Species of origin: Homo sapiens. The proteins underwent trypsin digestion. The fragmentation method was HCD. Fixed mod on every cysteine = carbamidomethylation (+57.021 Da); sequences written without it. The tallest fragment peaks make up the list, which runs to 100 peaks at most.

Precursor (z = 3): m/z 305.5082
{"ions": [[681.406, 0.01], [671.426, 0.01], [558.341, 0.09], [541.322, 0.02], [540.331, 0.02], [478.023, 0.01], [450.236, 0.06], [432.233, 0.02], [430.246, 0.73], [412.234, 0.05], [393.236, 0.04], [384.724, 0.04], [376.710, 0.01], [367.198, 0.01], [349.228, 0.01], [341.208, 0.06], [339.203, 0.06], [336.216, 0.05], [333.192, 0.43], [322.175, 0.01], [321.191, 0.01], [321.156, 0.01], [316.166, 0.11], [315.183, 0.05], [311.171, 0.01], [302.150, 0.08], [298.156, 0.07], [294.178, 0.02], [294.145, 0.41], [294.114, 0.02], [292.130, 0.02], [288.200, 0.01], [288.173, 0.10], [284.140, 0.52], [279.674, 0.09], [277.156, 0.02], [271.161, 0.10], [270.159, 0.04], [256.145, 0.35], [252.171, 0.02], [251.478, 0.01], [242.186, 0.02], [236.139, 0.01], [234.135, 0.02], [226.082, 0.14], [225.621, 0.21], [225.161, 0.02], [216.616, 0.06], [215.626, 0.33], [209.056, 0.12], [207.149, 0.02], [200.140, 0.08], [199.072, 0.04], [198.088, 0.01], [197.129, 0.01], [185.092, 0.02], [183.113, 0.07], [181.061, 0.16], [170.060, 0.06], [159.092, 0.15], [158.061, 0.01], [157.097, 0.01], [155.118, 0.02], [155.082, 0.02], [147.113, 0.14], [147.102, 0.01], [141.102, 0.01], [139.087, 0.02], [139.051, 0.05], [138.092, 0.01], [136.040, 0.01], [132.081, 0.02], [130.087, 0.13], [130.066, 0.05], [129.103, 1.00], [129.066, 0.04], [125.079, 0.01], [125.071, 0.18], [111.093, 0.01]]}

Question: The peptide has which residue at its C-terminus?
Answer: K = lysine.

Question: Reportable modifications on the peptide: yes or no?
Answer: None to report.

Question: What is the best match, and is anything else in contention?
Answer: {"ENLKPWK": "high, 99%"}

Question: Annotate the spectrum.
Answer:
mz,ion
129.103,y1-H2O
130.087,y1-NH3
147.113,y1
159.092,immonium W
215.626,y3²⁺
226.082,b2-H2O
234.135,b4-H2O²⁺
271.161,y4-NH3²⁺
279.674,y4²⁺
315.183,y2-H2O
316.166,y2-NH3
333.192,y2
336.216,y5²⁺
384.724,y6-NH3²⁺
393.236,y6²⁺
412.234,y3-H2O
430.246,y3
540.331,y4-H2O
558.341,y4
671.426,y5